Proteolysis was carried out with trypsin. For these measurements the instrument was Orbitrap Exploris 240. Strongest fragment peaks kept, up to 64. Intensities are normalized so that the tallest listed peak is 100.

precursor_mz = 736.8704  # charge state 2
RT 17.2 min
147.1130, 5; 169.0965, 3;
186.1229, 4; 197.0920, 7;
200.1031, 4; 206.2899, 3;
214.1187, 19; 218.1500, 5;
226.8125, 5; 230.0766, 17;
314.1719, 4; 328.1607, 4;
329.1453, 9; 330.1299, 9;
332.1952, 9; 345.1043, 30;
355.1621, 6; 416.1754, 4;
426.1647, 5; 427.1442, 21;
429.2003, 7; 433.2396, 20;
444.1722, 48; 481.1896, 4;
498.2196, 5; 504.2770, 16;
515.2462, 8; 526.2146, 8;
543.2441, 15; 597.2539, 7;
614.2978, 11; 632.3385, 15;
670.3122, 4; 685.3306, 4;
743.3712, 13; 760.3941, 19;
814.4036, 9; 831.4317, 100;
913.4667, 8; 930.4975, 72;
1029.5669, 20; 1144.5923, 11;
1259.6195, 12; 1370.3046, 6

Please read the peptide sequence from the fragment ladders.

The neutral mass is 1471.726 Da for the 2+ precursor at m/z 736.8704.

y series read C-terminus first; origin at water plus a proton (19.018):
y1 147.1130: +128.0952 = K
y2 218.1500: +71.0370 = A
y3 332.1952: +114.0452 = N
y4 433.2396: +101.0444 = T
y5 504.2770: +71.0374 = A
y6 632.3385: +128.0615 = Q
y7 760.3941: +128.0556 = Q
y8 831.4317: +71.0376 = A
y9 930.4975: +99.0658 = V
y10 1029.5669: +99.0694 = V
y11 1144.5923: +115.0254 = D
y12 1259.6195: +115.0272 = D
Beyond the last y ion, up to the whole peptide (MH+): 213.11 = a gap that fits G + R, or N + V (order open)

b ladder, read from the N-terminal end, beginning with a proton (1.007):
b2 214.1187: +213.1114 = a gap that fits G + R, or N + V (order open)
b3 329.1453: +115.0266 = D
b4 444.1722: +115.0269 = D
b5 543.2441: +99.0719 = V

Combined: <213.1114>DDVVAQQATNAK. These steps give only the mass of each gap.

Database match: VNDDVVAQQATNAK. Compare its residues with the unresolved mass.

- VN: calculated 213.111, observed 213.1114
Whole peptide: calculated 1471.727 Da, measured 1471.726.

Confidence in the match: 0.99
Labelled peaks: 147.1130: y1, 218.1500: y2, 332.1952: y3, 433.2396: y4, 504.2770: y5, 632.3385: y6, 760.3941: y7, 831.4317: y8, 930.4975: y9, 1029.5669: y10, 1144.5923: y11, 1259.6195: y12, 214.1187: b2, 329.1453: b3, 444.1722: b4, 543.2441: b5, 743.3712: y7-NH3, 814.4036: y8-NH3, 913.4667: y9-NH3, 197.0920: b2-NH3, 426.1647: b4-H2O, 427.1442: b4-NH3, 526.2146: b5-NH3, 186.1229: a2, 416.1754: a4, 515.2462: a5, 200.1031: int AQ, 230.0766: int ND, 314.1719: int DVV, 328.1607: int AQQ, 330.1299: int DDV, 345.1043: int NDD, 429.2003: int DDVV